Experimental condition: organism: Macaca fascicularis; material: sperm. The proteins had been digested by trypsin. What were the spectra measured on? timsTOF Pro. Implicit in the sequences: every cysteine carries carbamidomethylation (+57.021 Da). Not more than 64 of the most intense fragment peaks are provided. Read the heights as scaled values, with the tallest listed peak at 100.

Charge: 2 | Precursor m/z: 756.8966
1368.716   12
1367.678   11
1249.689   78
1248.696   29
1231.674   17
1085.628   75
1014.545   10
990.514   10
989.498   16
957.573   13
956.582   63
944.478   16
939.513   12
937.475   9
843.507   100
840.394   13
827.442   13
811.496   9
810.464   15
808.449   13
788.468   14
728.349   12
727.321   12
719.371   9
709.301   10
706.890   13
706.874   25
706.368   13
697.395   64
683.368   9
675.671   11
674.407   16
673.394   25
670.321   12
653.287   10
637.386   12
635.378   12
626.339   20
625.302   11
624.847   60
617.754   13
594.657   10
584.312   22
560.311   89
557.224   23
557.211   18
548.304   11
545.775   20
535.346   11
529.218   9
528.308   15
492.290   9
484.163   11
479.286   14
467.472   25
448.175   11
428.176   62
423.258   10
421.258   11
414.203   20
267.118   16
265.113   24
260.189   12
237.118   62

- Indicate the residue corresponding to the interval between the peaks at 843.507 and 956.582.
  The separation is 113.075, consistent with leucine or isoleucine (L/I) at residue mass 113.084.

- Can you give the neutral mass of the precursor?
  1511.779 Da. Working: subtract the proton mass 1.00728 from the m/z, then multiply by 2.

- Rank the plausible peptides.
  TYYELGILHYLK
Est. probability: 0.99

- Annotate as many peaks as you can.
  237.118 is a2, 260.189 is y2, 265.113 is b2, 423.258 is y3, 428.176 is b3, 545.775 is b9^2, 557.224 is b4, 560.311 is y4, 624.847 is y10^2, 673.394 is y5, 706.368 is y11^2, 709.301 is b6-18, 727.321 is b6, 840.394 is b7, 843.507 is y7, 956.582 is y8, 1085.628 is y9, 1231.674 is y10-17, 1248.696 is y10

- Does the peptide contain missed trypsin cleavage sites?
  No missed sites.

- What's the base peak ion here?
  Identity of m/z 843.507: y7 - the last 7 residues (GILHYLK), charge 1+.